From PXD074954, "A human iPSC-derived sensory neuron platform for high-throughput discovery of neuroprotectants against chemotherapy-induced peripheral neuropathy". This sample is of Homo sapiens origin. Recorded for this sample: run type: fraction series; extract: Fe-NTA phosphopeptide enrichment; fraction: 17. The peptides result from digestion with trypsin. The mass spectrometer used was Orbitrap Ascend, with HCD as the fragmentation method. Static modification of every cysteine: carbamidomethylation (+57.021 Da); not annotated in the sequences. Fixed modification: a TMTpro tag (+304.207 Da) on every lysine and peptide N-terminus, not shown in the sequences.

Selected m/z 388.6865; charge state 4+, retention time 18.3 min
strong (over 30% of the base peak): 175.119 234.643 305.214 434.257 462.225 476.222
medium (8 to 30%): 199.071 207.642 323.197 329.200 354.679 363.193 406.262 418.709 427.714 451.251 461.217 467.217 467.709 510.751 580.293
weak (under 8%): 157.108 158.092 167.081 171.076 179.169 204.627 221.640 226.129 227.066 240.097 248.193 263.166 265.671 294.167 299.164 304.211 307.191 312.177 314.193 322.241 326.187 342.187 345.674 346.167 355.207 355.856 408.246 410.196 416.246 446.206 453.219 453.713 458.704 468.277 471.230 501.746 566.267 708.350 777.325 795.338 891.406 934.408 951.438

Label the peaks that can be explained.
[(175.12, "y1"), (468.28, "y3"), (234.64, "y3 2+"), (299.16, "y4 2+"), (363.19, "y5 2+"), (427.71, "y6 2+"), (434.26, "b1"), (157.11, "y1-H2O"), (158.09, "y1-NH3"), (314.19, "y2-NH3"), (451.25, "y3-NH3"), (226.13, "y3-NH3 2+"), (580.29, "y4-NH3"), (708.35, "y5-NH3"), (354.68, "y5-NH3 2+"), (418.71, "y6-H2O 2+"), (462.23, "y7-H3PO4 2+"), (510.75, "y8-H3PO4 2+"), (406.26, "a1"), (294.17, "int(HR)"), (305.21, "whole tag")]

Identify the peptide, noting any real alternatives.
1. EPS[Phospho]EQEHRR | 99%

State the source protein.
Smad nuclear-interacting protein 1 (SNIP1, Q8TAD8), residues 126 to 134.